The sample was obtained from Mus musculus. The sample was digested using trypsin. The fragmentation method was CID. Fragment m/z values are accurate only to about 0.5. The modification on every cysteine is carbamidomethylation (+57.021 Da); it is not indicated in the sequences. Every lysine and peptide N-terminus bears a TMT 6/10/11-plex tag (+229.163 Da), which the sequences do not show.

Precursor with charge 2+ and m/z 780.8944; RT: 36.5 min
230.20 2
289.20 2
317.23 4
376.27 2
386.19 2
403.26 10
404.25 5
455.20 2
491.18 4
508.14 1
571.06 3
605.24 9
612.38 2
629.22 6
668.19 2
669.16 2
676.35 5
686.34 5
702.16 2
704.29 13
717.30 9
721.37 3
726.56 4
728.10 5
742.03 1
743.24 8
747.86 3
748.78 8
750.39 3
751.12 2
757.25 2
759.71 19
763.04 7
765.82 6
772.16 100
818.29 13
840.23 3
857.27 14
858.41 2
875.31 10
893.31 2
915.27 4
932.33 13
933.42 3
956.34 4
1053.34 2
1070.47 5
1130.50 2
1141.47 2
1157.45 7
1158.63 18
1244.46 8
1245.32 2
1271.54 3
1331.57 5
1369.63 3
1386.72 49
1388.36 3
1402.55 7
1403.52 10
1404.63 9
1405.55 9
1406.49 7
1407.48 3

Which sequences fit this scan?
SSSNVNGGPELDR - secure, 99%

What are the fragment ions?
y3 403.26, y5 629.22, y7 743.24, y8 857.27, y9 956.34, y10 1070.47, y11 1157.45, y12 1244.46, b1 317.23, b3 491.18, b4 605.24, b5 704.29, b6 818.29, b7 875.31, b8 932.33, b10 1158.63, b11 1271.54, b12 1386.72, y6-H2O 668.19, y8-NH3 840.23, y10-NH3 1053.34, b8-NH3 915.27, b10-NH3 1141.47, b12-NH3 1369.63, a1 289.20, a5 676.35, a10 1130.50, precursor-H2O^2 772.16, b8+i 933.42, y12+i 1245.32

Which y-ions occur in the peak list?
y3, y5, y7, y8, y9, y10, y11 and y12.

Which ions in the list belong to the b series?
b1, b3, b4, b5, b6, b7, b8, b10, b11 and b12.